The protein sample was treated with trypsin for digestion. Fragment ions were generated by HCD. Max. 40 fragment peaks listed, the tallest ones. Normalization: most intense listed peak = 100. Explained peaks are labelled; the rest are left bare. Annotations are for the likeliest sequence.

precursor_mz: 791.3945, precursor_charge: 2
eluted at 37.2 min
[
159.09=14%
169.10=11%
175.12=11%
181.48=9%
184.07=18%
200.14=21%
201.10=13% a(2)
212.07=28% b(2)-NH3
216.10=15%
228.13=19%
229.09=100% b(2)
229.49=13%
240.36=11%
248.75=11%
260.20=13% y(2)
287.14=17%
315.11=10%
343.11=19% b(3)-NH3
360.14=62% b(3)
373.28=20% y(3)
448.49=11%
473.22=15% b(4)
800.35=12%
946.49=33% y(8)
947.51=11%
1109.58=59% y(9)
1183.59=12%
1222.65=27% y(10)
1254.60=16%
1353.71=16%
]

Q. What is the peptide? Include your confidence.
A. NNMLYNDMNVLLK [0.99]

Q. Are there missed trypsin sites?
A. None present.